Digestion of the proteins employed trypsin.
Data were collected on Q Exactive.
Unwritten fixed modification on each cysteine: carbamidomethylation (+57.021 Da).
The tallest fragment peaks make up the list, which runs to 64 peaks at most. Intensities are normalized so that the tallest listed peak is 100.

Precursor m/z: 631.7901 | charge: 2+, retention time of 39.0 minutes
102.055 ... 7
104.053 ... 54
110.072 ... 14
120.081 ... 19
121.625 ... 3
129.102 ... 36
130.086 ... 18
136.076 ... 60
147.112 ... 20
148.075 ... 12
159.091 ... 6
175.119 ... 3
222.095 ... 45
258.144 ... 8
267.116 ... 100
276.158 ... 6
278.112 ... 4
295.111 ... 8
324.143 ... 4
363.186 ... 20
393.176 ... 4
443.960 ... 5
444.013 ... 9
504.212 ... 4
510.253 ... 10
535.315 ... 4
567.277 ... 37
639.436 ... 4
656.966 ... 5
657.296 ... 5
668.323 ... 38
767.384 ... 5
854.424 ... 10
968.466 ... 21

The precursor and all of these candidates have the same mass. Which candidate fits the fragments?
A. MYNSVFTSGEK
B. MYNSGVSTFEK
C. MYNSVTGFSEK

Pick C, MYNSVTGFSEK.

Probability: 99%
Fragment annotation:
y(1) +K 147.112
y(2) +E 276.158
y(3) +S 363.186
y(4) +F 510.253
y(5) +G 567.277
y(6) +T 668.323
y(7) +V 767.384
y(8) +S 854.424
y(9) +N 968.466
b(2) +MY 295.111
y(1)-H2O 129.102
y(1)-NH3 130.086
y(2)-H2O 258.144
a(2) 267.116
int YN 278.112
int TGFS 393.176
immonium E 102.055
immonium M 104.053
immonium F 120.081
immonium Y 136.076